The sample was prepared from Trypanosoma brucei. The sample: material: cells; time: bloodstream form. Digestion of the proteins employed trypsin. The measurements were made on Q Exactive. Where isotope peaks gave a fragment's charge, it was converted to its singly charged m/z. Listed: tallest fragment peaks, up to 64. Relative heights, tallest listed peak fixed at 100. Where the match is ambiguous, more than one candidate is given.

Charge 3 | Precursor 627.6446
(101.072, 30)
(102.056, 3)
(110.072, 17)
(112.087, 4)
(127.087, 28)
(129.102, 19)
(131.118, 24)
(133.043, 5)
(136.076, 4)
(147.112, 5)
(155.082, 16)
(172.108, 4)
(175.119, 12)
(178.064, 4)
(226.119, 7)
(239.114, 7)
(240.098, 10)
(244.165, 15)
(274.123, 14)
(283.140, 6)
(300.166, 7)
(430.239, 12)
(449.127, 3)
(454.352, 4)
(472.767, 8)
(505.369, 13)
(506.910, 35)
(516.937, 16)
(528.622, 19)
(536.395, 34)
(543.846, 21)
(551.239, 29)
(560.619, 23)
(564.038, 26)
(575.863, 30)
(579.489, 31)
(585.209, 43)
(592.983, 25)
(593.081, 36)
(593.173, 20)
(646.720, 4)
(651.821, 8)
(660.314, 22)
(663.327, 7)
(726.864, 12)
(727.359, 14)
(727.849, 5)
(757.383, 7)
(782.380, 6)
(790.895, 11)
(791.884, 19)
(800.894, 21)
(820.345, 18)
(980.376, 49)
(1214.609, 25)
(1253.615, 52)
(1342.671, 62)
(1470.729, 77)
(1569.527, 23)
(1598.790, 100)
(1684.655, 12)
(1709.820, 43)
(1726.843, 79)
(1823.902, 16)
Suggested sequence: GPQQQQETARPTEAPSR
Conf.: 0.99
Modifications: none | Molecular formula: C76H125N27O29 | Calculated mass: 1879.9137 Da | Precursor error: -0.9 ppm | Cleavages seen: 9 of 16 | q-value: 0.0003 | Organism: Trypanosoma brucei
Fragment assignments:
(101.072, 30) = immonium Q
(102.056, 3) = immonium E
(110.072, 17) = n/a
(112.087, 4) = immonium R-NH3
(127.087, 28) = a2
(129.102, 19) = n/a
(131.118, 24) = n/a
(133.043, 5) = n/a
(136.076, 4) = n/a
(147.112, 5) = n/a
(155.082, 16) = b2
(172.108, 4) = n/a
(175.119, 12) = y1
(178.064, 4) = n/a
(226.119, 7) = n/a
(239.114, 7) = n/a
(240.098, 10) = n/a
(244.165, 15) = n/a
(274.123, 14) = n/a
(283.140, 6) = b3
(300.166, 7) = n/a
(430.239, 12) = y4
(449.127, 3) = n/a
(454.352, 4) = n/a
(472.767, 8) = n/a
(505.369, 13) = n/a
(506.910, 35) = n/a
(516.937, 16) = n/a
(528.622, 19) = n/a
(536.395, 34) = n/a
(543.846, 21) = n/a
(551.239, 29) = n/a
(560.619, 23) = n/a
(564.038, 26) = n/a
(575.863, 30) = n/a
(579.489, 31) = n/a
(585.209, 43) = n/a
(592.983, 25) = n/a
(593.081, 36) = n/a
(593.173, 20) = n/a
(646.720, 4) = n/a
(651.821, 8) = n/a
(660.314, 22) = n/a
(663.327, 7) = y12-NH3++
(726.864, 12) = y13-H2O++
(727.359, 14) = y13-NH3++
(727.849, 5) = n/a
(757.383, 7) = y7
(782.380, 6) = n/a
(790.895, 11) = y14-H2O++
(791.884, 19) = n/a
(800.894, 21) = n/a
(820.345, 18) = n/a
(980.376, 49) = n/a
(1214.609, 25) = y11
(1253.615, 52) = n/a
(1342.671, 62) = y12
(1470.729, 77) = y13
(1569.527, 23) = n/a
(1598.790, 100) = y14
(1684.655, 12) = n/a
(1709.820, 43) = y15-NH3
(1726.843, 79) = y15
(1823.902, 16) = y16